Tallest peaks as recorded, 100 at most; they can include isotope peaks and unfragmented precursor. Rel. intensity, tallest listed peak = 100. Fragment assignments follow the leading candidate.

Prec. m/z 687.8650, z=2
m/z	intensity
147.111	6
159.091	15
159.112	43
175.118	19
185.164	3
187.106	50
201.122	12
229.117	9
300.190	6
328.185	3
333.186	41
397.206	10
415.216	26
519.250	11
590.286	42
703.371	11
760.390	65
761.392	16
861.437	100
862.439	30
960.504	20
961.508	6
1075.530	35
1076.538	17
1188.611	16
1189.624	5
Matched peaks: 159.112: a2, 175.118: y1, 187.106: b2, 201.122: int. VT, 229.117: int. LD, 300.190: b3, 328.185: int. VLD, 333.186: y3, 397.206: b4-H2O, 415.216: b4, 519.250: y5, 590.286: y6, 703.371: y7, 760.390: y8, 761.392: y8 isotope, 861.437: y9, 862.439: y9 isotope, 960.504: y10, 961.508: y10 isotope, 1075.530: y11, 1076.538: y11 isotope, 1188.611: y12, 1189.624: y12 isotope
Ranked matches:
#1 SVLDVTGIAADGTR 99%
PTMs: none
Formula: C57H99N17O22
Precursor mass error: +0.3 ppm
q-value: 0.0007
Residues whose order the peaks leave open: S1-V2, A10-D11, G12-T13

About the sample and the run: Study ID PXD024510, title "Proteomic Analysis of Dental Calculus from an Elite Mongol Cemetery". Dental calculus demineralised and proteins extracted by SP3 modified for calculus, trypsin digestion; nanoLC on C18 HSS T3 column, Q Exactive or Q Exactive HF, data-dependent top-12 HCD. Proteolysis: trypsin.